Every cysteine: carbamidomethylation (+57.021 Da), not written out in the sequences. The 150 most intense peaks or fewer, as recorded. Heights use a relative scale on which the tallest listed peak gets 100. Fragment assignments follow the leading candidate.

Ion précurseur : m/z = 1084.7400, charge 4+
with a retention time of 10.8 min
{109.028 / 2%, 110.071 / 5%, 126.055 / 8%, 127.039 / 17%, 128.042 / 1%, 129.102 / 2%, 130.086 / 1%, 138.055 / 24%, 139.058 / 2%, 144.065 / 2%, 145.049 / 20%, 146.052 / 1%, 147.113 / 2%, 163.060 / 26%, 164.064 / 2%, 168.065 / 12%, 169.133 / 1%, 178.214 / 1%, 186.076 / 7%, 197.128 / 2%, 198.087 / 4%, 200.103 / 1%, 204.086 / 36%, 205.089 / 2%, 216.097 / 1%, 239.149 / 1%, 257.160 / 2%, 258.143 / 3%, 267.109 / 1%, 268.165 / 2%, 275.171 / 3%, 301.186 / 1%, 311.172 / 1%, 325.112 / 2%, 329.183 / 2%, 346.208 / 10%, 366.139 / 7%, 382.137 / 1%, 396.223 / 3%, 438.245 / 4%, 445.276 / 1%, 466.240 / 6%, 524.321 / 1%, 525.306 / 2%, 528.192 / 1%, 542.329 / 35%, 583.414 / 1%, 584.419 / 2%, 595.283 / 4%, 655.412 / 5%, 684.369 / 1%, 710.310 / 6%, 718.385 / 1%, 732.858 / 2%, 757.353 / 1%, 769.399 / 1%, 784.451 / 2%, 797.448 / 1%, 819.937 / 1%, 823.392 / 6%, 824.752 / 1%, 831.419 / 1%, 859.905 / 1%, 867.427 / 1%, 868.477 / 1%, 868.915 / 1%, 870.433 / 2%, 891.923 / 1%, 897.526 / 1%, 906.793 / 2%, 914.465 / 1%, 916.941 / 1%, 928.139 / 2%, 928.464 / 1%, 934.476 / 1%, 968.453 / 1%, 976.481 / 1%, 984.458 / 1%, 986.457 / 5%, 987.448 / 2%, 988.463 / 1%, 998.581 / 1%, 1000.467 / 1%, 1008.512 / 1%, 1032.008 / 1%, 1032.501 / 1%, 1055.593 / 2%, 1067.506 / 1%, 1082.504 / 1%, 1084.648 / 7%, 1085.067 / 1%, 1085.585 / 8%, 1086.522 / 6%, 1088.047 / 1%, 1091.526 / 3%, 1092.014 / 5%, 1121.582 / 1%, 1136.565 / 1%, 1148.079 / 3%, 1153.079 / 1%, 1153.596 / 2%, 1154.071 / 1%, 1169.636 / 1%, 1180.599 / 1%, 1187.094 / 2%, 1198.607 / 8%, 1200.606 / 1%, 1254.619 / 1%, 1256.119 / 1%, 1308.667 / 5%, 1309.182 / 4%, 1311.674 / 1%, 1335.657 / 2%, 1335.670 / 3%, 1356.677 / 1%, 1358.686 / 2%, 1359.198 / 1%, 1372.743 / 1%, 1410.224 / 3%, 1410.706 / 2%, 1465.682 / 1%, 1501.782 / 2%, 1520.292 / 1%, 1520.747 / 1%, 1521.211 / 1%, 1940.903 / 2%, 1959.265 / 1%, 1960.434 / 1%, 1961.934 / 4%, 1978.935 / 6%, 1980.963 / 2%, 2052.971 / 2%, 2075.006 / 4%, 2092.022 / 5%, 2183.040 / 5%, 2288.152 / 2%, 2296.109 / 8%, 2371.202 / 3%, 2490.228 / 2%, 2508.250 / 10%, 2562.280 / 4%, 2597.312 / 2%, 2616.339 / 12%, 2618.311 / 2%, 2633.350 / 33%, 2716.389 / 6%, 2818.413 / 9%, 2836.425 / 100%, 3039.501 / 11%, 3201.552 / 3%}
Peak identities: 147.113 (y1); 275.171 (y2); 346.208 (y3); 445.276 (y4); 542.329 (y5); 655.412 (y6); 784.451 (y7); 216.097 (b3); 329.183 (b4); 466.240 (b5); 595.283 (b6); 710.310 (b7); 823.392 (b8); 986.457 (b9); 1198.607 (b11); 1335.670 (b12); 732.858 (b13++); 1978.935 (b18); 2092.022 (b19); 2288.152 (b21); 129.102 (y1-H2O); 257.160 (y2-H2O); 258.143 (y2-NH3); 525.306 (y5-NH3); 198.087 (b3-H2O); 968.453 (b9-H2O); 1180.599 (b11-H2O); 1961.934 (b18-NH3); 2075.006 (b19-NH3); 301.186 (a4); 438.245 (a5); 138.055 (HexNAc fragment); 144.065 (HexNAc fragment); 168.065 (HexNAc-2H2O); 186.076 (HexNAc-H2O); 204.086 (HexNAc); 366.139 (HexHexNAc); 528.192 (Hex2HexNAc); 2633.350 (Y0); 2836.425 (Y1); 3039.501 (Y2); 3201.552 (Y3); 169.133 (int PV-CO); 197.128 (int PV); 200.103 (int AQ); 267.109 (int HE); 268.165 (int PVA); 382.137 (int HED); 396.223 (int PVAQ); 110.071 (immonium H); 139.058 (HexNAc fragment iso1); 205.089 (HexNAc iso1)
Proposed peptides:
1) GSALHEDIYVLHEN(HexNAc2Hex8)GTLEIPVAQK (strong, 90%)
Theoretical neutral mass: 4334.9310 Da
Matched intensity: 60%
Bond coverage: 17 of 23
Order not fixed by the main ion series: G1-A3, V10-L11, N14-L17

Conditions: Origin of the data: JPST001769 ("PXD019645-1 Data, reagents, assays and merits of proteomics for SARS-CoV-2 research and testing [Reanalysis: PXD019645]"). The sample was digested using trypsin. Instrument: Orbitrap Fusion Lumos.